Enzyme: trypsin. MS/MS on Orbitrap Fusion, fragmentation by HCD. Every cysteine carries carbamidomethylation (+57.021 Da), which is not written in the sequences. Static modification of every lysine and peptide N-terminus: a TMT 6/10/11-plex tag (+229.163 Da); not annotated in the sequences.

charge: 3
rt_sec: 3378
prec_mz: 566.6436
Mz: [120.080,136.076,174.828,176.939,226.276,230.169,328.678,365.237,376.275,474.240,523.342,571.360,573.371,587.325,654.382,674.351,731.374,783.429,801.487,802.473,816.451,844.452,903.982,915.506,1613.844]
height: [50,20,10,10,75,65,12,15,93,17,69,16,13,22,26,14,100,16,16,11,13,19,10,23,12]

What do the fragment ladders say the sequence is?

The neutral mass of the precursor (m/z 566.6436, 3+) is 1696.909 Da.

y ladder (C-terminus first), start = water + proton (19.018):
y1 376.275: +357.257 = K(+229.16)
y2 523.342: +147.067 = F
y3 654.382: +131.040 = M
y4 783.429: +129.047 = E
From the end of the y ladder to the whole peptide (MH+): 914.49 = residues left unassigned

Start at 1.007 (a proton) and follow the b series from the N-terminus:
b2 474.240: +473.233 = a gap that fits D + E, or M(+15.99) + P, after taking off the terminal +229.16 (order open)
b3 587.325: +113.085 = L/I
b4 674.351: +87.026 = S
b5 731.374: +57.023 = G
b6 844.452: +113.078 = L/I
b7 915.506: +71.054 = A

These singly charged ions give only part of the sequence: [gap 473.233]LSGLAEMFK. L stands for leucine or isoleucine, which have the same mass.

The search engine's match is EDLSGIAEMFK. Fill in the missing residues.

(tmt)-ED accounts for the 473.233 gap (calc. 473.232).
The peptide's calculated mass is 1696.911 Da.

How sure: 99%
Marked peaks:
376.275  y1 +K
523.342  y2 +F
654.382  y3 +M
783.429  y4 +E
474.240  b2 +ED
587.325  b3 +L
674.351  b4 +S
731.374  b5 +G
844.452  b6 +I
915.506  b7 +A
120.080  imm F
230.169  tag ion